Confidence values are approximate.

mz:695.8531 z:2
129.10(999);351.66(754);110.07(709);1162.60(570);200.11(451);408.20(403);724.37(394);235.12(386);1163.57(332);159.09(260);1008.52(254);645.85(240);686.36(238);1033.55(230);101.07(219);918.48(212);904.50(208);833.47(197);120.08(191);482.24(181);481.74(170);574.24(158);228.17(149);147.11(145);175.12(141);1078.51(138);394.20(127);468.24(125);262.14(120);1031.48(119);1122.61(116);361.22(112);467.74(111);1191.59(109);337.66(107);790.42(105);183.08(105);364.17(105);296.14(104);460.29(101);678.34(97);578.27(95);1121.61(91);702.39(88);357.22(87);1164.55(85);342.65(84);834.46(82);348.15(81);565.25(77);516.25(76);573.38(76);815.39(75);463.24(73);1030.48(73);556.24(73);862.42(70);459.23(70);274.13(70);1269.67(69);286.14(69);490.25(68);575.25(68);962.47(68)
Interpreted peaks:
mz,ion
147.11,y(1)
262.14,y(2)
361.22,y(3)
790.42,y(8)
918.48,y(10)
1078.51,y(11)
1191.59,y(12)
200.11,b(2)
129.10,y(1)-H2O
183.08,b(2)-NH3
101.07,imm. Q
Call: AQLC[+57.0215]GAGMAAVVDK - 90%
Modified residues: carbamidomethylation on C4
Monoisotopic mass: 1389.6745 Da
Precursor error: +12.4 ppm
Bonds covered: 7 of 13
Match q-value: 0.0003
From protein: Hexokinase-1 (HK1, P19367)
Position in protein: 831-844
Protein's organism: Homo sapiens
Observed mass: 1389.692 Da
Residues whose order the peaks leave open: A1-Q2, G5-A6, G7-V11

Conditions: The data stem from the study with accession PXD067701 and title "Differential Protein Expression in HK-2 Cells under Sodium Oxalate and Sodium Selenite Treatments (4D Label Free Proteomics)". Organism of origin: Homo sapiens. Recorded for this sample: strain: HK-2; material: cells. Proteolytic enzyme: trypsin. Acquisition details: instrument Q Exactive, fragmentation HCD.